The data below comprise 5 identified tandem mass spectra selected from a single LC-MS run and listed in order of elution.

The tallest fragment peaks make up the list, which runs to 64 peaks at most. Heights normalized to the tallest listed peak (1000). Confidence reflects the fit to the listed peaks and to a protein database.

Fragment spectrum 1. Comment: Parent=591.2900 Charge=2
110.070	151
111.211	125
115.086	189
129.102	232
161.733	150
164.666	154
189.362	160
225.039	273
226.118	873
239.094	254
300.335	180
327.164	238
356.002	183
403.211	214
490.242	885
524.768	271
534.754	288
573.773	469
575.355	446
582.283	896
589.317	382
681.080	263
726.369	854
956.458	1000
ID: PQTQ(+0.98)HVSPMR, firm, 99%
Modified residues: deamidation on Q4
Elemental formula: C49H80N16O16S
Mass error: -0.4 ppm
Bonds covered: 5 of 9
Taxon: Homo sapiens
Peaks accounted for:
ion	m/z
imm H	110.070
b2	226.118
b3	327.164
y3	403.211
y4	490.242
parent-H2O++	582.283
y6	726.369
y8	956.458

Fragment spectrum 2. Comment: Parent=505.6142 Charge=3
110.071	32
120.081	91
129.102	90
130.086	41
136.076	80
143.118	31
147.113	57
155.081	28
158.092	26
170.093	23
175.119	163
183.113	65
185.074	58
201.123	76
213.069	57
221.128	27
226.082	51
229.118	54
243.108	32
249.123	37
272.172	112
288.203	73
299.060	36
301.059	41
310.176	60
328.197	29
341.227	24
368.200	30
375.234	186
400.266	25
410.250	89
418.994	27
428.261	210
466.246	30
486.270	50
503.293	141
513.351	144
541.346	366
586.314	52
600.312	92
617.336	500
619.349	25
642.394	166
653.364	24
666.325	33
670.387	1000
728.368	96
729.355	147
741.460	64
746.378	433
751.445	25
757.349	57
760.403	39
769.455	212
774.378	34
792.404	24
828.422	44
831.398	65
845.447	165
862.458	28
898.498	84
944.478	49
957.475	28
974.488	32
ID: RIASLEVENQSLR, firm, 99%
Modified residues: none
Elemental formula: C63H111N21O22
Mass error: -0.3 ppm
Bonds covered: 10 of 12
Taxon: Homo sapiens
Peaks accounted for:
ion	m/z
y1-NH3	158.092
y1	175.119
int. SL-H2O	183.113
int. SL	201.123
int. EV	229.118
int. NQ	243.108
y2	288.203
b3	341.227
y3	375.234
a4	400.266
b4-H2O	410.250
b4	428.261
y4-NH3	486.270
y4	503.293
a5	513.351
b5	541.346
y5-NH3	600.312
y5	617.336
a6	642.394
b6-NH3	653.364
b6	670.387
y6-H2O	728.368
y6-NH3	729.355
a7	741.460
y6	746.378
b7-H2O	751.445
b7	769.455
y7-NH3	828.422
y7	845.447
b8	898.498
y8	974.488

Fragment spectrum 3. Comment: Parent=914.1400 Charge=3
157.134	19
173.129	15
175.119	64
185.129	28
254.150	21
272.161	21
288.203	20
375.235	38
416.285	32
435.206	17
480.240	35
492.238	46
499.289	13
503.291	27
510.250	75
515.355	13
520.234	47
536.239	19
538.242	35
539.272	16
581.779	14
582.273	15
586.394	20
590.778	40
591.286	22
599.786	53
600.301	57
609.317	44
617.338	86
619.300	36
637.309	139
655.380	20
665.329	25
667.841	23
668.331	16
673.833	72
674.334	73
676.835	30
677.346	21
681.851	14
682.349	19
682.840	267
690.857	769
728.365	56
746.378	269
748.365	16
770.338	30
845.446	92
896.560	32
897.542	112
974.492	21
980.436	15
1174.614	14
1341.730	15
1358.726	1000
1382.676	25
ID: SSGTSGDHGELVVRIASLEVENQSLR, good, 90%
Modified residues: none
Elemental formula: C113H190N36O43
Mass error: +7.1 ppm
Bonds covered: 10 of 25
Taxon: Homo sapiens
Peaks accounted for:
ion	m/z
int. IA-CO	157.134
y1	175.119
int. IA	185.129
int. IAS-H2O	254.150
int. IAS	272.161
y2	288.203
y3	375.235
y4	503.291
y5-NH3	600.301
y5	617.338
b14-H2O++	682.840
y6-H2O	728.365
y6	746.378
y7	845.446
y8	974.492
y10	1174.614
y12	1358.726
b14	1382.676

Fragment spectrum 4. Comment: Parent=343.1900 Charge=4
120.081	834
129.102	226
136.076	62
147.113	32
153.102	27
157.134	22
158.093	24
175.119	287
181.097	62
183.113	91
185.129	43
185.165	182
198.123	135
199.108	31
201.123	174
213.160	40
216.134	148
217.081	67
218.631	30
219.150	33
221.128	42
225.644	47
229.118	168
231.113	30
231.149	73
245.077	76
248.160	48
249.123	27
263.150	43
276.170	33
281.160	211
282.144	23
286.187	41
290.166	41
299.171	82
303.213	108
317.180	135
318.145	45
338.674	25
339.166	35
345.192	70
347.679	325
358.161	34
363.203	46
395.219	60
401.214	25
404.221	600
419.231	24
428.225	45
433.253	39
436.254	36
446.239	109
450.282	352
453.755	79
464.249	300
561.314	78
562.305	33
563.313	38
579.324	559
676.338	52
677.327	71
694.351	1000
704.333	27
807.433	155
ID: KSTFVLDEFKR, good, 90%
Modified residues: none
Elemental formula: C63H100N16O18
Mass error: -6.7 ppm
Bonds covered: 9 of 10
Taxon: Homo sapiens
Peaks accounted for:
ion	m/z
imm F	120.081
y1-NH3	158.093
y1	175.119
int. VL-CO	185.165
b2-H2O	198.123
b2-NH3	199.108
int. LD-CO	201.123
int. VL	213.160
b2	216.134
int. DE-CO	217.081
int. TF-CO	221.128
y3++	225.644
int. LD	229.118
int. TF-H2O	231.113
int. DE	245.077
int. TF	249.123
int. FK	276.170
y4-H2O++	281.160
y2-NH3	286.187
y4++	290.166
b3-H2O	299.171
y2	303.213
b3	317.180
y5-H2O++	338.674
y5-NH3++	339.166
y5++	347.679
int. LDE	358.161
y6-H2O++	395.219
y6++	404.221
y3-NH3	433.253
a4	436.254
b4-H2O	446.239
y3	450.282
y7++	453.755
b4	464.249
y4-H2O	561.314
b5	563.313
y4	579.324
y5-H2O	676.338
y5-NH3	677.327
y5	694.351
y6	807.433

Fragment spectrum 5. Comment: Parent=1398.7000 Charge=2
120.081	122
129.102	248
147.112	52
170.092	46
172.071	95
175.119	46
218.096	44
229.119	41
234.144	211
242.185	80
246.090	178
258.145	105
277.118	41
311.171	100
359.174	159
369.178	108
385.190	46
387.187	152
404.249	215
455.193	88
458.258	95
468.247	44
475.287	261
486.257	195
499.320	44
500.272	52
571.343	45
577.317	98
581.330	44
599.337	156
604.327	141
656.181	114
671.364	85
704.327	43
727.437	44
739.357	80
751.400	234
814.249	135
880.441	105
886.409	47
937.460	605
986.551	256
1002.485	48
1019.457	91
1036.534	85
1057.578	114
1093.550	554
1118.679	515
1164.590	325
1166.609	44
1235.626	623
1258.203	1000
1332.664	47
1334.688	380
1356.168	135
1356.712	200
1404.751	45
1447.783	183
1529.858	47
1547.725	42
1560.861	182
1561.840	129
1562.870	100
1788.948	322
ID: MITGTSQADC(+57.02)AVLIVAAGVGEFEAGISK picked at isotope +1, good, 90%
Modified residues: carbamidomethylation on C10
Elemental formula: C120H199N31O41S2
Bonds covered: 16 of 27
Peaks accounted for:
ion	m/z
imm F	120.081
y1-H2O	129.102
y1	147.112
y2	234.144
int. GIS	258.145
int. EF	277.118
b4-H2O	385.190
y4	404.249
y5-NH3	458.258
y5	475.287
y6	604.327
y7	751.400
y8	880.441
y9	937.460
y10	1036.534
y11	1093.550
y12	1164.590
y13	1235.626
y27++	1332.664
y14	1334.688
y15	1447.783
y16	1560.861

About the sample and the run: Sample: Homo sapiens. Tandem mass spectra were obtained by HCD.